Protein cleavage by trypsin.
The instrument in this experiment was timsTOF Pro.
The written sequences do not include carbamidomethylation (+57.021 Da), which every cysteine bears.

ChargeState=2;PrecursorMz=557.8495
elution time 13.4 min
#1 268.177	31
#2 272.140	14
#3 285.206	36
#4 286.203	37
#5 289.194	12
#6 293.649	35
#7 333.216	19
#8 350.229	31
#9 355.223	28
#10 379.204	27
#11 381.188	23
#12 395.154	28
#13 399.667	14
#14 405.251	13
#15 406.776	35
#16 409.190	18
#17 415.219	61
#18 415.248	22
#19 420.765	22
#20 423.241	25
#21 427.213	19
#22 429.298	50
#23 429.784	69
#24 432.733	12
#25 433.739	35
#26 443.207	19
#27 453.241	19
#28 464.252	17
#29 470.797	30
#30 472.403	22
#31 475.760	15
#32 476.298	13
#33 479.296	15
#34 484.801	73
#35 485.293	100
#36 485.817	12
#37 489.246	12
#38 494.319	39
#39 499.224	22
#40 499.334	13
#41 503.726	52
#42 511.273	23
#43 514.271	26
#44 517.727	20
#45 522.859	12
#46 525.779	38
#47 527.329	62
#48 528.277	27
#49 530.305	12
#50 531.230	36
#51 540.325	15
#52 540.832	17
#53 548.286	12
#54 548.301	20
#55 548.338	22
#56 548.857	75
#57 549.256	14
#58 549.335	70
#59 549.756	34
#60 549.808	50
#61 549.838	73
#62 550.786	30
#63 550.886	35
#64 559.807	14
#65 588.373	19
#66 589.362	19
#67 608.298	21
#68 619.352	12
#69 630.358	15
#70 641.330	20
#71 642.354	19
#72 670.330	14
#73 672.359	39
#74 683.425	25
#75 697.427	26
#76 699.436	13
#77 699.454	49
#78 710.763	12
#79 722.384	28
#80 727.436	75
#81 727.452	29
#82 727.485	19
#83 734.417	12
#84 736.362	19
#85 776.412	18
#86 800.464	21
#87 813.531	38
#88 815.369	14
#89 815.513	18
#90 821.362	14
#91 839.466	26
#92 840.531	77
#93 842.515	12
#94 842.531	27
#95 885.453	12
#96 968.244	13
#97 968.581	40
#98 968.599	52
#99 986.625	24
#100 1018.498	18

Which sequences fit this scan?
KRIESLLQK (confidence 0.85)

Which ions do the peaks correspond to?
y5 = 588.373, b2 = 285.206, b4 = 527.329, b6 = 727.452, b7 = 840.531, b7²⁺ = 420.765, b8 = 968.581, b8²⁺ = 484.801, y8-NH3²⁺ = 485.293, b2-NH3 = 268.177, b6-H2O²⁺ = 355.223, a4 = 499.334, a6 = 699.454, precursor-NH3²⁺ = 549.335, precursor-NH3²⁺+i = 549.838

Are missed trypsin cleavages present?
2 found, after K1 and R2.